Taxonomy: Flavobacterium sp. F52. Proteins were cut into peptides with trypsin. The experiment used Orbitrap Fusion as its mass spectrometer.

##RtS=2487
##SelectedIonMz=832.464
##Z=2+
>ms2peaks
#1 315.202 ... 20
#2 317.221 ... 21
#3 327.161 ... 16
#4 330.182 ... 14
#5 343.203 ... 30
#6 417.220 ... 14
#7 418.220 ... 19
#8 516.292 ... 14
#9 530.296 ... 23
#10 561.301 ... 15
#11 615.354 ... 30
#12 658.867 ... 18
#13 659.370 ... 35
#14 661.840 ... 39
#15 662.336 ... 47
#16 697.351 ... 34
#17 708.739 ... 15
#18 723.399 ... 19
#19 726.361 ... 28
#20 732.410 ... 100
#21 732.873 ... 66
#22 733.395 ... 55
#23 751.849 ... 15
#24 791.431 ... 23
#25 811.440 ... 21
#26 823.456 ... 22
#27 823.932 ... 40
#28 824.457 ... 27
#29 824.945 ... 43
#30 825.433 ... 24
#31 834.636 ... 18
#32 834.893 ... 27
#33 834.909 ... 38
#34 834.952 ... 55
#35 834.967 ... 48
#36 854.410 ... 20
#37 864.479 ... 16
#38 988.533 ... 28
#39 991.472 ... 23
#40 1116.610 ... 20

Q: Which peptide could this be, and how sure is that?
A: TVFSIKDLENLSGIK
Match confidence: 0.99

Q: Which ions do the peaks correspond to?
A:
| m/z | ion |
|---|---|
| 317.221 | y3 |
| 330.182 | b3-H2O |
| 417.220 | b4-H2O |
| 530.296 | b5-H2O |
| 615.354 | y11++ |
| 658.867 | y12++ |
| 659.370 | b6-NH3 |
| 723.399 | y13-H2O++ |
| 732.410 | y13++ |
| 791.431 | b7 |
| 823.456 | precursor-H2O++ |
| 988.533 | y9 |
| 1116.610 | y10 |